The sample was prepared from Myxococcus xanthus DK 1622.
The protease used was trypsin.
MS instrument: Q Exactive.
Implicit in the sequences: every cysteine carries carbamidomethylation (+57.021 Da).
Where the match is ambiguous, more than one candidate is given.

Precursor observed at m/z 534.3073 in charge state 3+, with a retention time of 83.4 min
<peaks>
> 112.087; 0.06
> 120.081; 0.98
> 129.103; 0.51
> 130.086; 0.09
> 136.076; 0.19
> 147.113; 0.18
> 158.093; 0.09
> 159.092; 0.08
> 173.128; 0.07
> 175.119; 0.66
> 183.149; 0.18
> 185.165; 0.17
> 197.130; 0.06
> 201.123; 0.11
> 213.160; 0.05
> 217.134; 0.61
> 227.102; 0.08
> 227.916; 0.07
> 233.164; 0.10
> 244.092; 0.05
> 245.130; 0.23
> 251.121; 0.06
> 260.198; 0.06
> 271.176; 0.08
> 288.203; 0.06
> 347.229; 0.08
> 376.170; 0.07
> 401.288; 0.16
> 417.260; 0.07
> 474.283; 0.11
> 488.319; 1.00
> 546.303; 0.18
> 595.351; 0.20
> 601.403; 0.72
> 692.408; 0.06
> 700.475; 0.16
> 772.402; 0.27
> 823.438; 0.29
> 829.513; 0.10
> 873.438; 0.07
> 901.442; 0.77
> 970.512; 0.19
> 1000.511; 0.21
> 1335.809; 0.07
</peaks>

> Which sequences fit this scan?
- FLREPEEVLSLIR: 0.99

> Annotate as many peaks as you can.
112.087 (Imm-R-NH3), 120.081 (Imm-F), 158.093 (y1-NH3), 173.128 (int. LS-CO), 175.119 (y1), 185.165 (int. VL-CO), 201.123 (int. LS), 213.160 (int. VL), 227.102 (int. EP), 233.164 (a2), 271.176 (y2-NH3), 288.203 (y2), 401.288 (y3), 417.260 (b3), 488.319 (y4), 546.303 (b4), 601.403 (y5), 700.475 (y6), 772.402 (b6), 829.513 (y7), 901.442 (b7), 1000.511 (b8)

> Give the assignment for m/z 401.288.
That peak, m/z 401.288, is y3: the last 3 residues (LIR), charge 1+.